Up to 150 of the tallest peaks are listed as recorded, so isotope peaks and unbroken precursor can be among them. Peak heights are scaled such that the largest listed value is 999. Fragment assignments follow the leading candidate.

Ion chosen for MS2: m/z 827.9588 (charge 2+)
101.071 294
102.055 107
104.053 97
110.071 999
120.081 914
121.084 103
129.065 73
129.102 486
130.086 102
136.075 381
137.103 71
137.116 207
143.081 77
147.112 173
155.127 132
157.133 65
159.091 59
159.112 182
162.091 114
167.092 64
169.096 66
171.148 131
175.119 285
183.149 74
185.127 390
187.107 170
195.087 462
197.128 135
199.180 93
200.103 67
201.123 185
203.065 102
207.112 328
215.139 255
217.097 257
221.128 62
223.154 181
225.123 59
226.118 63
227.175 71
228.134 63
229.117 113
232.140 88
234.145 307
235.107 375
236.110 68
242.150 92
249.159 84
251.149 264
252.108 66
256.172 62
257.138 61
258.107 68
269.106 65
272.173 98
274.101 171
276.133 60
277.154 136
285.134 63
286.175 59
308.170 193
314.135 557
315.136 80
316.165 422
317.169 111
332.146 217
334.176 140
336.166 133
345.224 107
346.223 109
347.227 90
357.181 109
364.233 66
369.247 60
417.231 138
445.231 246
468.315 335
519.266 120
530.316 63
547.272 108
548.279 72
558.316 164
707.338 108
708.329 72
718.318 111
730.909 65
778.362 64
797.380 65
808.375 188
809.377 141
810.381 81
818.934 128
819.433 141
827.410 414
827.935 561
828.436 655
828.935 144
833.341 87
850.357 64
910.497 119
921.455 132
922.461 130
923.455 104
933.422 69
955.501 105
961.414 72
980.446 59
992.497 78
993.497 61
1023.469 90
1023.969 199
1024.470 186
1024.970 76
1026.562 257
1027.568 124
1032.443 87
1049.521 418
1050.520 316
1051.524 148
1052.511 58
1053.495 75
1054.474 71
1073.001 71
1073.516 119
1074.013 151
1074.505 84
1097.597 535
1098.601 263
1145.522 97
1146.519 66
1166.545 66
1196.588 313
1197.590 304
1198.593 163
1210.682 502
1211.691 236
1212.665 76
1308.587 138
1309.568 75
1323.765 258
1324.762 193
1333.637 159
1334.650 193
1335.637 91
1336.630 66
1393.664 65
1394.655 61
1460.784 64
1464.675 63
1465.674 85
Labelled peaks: 185.127 y1, 369.247 y3, 468.315 y4, 1026.562 y9, 1097.597 y10, 1210.682 y11, 1323.765 y12, 730.909 y13++, 195.087 b2, 332.146 b3, 445.231 b4, 558.316 b5, 314.135 b3-H2O, 167.092 a2, 530.316 a5, 308.170 GHL internal, 364.233 HLI internal, 101.071 imm Q, 104.053 imm M, 110.071 imm H, 315.136 b3-H2O isotope, 1027.568 y9 isotope, 1098.601 y10 isotope, 1211.691 y11 isotope, 1324.762 y12 isotope
Candidate: HGHLIAAQMLDVAIR(+10) [very strong]
Elemental formula: C66[13C]6H121N19[15N]4O19S
Calculated mass: 1653.9012 Da
Matched intensity: 27%
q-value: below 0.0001
Source protein: AP-3 complex subunit delta-1 (AP3D1, O14617)
Protein positions: 433-447
Taxon: Homo sapiens

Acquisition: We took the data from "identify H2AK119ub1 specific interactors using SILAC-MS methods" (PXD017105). Sample from Homo sapiens. Conditions of this sample: strain: HEK293T; material: nuclear extract pull-down; extract: mononucleosome pull-down, in-gel digest; bait: H2AK119ub1 mononucleosome and unmodified H2A mononucleosome mixed. Cleavage enzyme: trypsin. MS instrument: Q Exactive | fragmentation: HCD.